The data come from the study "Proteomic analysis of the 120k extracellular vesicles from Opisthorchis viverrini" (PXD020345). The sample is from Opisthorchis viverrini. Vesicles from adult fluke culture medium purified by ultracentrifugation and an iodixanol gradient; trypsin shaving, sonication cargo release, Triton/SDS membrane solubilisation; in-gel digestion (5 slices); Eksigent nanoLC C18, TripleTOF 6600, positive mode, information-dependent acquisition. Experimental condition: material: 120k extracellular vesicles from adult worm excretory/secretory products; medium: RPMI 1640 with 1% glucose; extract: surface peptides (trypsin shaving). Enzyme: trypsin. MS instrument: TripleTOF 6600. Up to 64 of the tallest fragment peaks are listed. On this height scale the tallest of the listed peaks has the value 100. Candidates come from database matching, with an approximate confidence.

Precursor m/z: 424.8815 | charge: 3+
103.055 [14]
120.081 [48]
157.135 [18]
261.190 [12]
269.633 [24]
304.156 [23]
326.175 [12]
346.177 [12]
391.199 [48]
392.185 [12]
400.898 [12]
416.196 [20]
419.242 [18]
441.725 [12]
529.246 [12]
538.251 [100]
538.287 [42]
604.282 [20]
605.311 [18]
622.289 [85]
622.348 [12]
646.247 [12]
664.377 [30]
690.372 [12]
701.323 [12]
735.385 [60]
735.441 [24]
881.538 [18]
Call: EHQLGGLFSER, probability 0.90
Formula: C55H85N17O18 | Mass error: -2.5 ppm | Intensity explained: 46% | Backbone bonds with an ion: 4 of 10 | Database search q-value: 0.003 | Measured neutral mass: 1271.623 Da | Residues the ladder does not order: E1-G6, E10-R11
Annotation: {"b_6": 622.289, "b_7": 735.385, "y_3": 391.199, "Imm-F": 120.081, "y_4(2+)": 269.633, "y_2": 304.156, "b_6-H2O": 604.282, "y_5(2+)": 326.175, "y_6-NH3(2+)": 346.177, "b_8(2+)": 441.725}